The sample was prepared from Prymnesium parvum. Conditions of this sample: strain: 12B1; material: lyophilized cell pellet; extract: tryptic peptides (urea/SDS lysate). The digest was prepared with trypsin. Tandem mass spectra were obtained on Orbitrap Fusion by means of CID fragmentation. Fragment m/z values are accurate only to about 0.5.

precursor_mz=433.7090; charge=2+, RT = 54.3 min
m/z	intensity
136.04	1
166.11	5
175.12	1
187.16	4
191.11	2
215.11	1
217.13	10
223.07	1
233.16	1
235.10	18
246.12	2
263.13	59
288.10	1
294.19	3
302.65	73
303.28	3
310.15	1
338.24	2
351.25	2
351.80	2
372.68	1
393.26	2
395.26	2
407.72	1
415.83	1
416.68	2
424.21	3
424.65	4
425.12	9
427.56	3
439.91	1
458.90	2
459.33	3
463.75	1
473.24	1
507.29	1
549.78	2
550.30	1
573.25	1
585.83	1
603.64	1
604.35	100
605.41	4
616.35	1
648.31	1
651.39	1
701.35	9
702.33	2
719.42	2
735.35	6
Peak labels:
| m/z | ion |
|---|---|
| 235.10 | a_2 |
| 263.13 | b_2 |
| 302.65 | y_5²⁺ |
| 351.25 | y_6-H2O²⁺ |
| 424.65 | precursor-H2O²⁺ |
| 604.35 | y_5 |
| 605.41 | y_5 iso1 |
| 701.35 | y_6-H2O |
Candidate sequences:
  FDPNFAR: confident, 99%
PTMs: none | Elemental formula: C40H55N11O11 | Error: -5.5 ppm | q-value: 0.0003 | Observed mass: 865.403 Da